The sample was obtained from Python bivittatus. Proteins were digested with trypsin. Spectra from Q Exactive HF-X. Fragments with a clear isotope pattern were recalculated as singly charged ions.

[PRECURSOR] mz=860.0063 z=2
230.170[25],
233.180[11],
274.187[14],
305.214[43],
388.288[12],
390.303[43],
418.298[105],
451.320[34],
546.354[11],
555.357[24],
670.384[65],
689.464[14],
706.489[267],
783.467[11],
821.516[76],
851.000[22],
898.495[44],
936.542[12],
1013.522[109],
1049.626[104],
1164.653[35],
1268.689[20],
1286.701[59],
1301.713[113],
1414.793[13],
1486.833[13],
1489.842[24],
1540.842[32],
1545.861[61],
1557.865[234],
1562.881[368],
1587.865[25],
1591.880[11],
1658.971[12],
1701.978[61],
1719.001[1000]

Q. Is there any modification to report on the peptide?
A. Yes, it carries a TMTpro tag on the N-terminus and a TMTpro tag on K9.

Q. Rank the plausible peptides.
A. [TMTpro]-IHDIDDVRK[TMTpro]
Posterior probability: 99%

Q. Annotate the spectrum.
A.
mz,ion
451.320,y1
706.489,y3
821.516,y4
936.542,y5
1049.626,y6
1164.653,y7
1301.713,y8
418.298,b1
555.357,b2
670.384,b3
783.467,b4
898.495,b5
1013.522,b6
1268.689,b8
689.464,y3-NH3
390.303,a1
851.000,precursor-H2O²⁺
1719.001,precursor
305.214,tag ion

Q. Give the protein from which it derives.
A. inorganic diphosphatase (LOC103063228, A0A9F5N745), residues 172 to 180.

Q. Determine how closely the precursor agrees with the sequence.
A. The m/z should be 860.0059 in theory, so the error is +0.5 ppm.

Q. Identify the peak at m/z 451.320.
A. m/z 451.320 is labelled y1, which refers to the last residue (K), charge 1+.

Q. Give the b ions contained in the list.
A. b1, b2, b3, b4, b5, b6 and b8.